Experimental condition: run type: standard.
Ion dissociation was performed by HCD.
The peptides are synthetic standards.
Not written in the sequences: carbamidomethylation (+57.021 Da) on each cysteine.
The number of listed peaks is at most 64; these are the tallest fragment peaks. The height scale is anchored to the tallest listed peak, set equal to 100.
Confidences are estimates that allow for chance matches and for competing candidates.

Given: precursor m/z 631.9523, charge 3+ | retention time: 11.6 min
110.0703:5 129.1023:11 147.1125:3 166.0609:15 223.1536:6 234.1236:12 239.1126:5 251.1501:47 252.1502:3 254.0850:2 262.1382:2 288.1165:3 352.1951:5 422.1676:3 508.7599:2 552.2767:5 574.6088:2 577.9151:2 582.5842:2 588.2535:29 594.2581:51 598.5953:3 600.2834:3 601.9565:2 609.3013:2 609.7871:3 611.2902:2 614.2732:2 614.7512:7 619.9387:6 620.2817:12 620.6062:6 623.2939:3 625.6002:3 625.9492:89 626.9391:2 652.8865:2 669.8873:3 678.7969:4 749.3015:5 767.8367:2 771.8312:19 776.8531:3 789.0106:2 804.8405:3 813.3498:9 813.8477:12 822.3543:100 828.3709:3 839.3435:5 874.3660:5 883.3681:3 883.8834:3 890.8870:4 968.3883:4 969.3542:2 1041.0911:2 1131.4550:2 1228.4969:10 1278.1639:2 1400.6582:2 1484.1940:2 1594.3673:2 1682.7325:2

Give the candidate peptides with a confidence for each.
IHTGEKPYECKECDK [99%]

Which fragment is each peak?
822.3543 y13++
625.9492 parent-H2O+++
594.2581 y14+++
251.1501 b2+
771.8312 y12++
813.8477 y13-NH3++
129.1023 y1-H2O+
1228.4969 y9+
813.3498 y13-H2O++
614.7512 y9++
223.1536 a2+
239.1126 int. HT
874.3660 b14++
352.1951 b3+
839.3435 y6+
110.0703 Imm-H
678.7969 y10++
890.8870 y14++
968.3883 y7+
422.1676 y3+
147.1125 y1+
288.1165 int. TGE
1131.4550 y8+
262.1382 y2+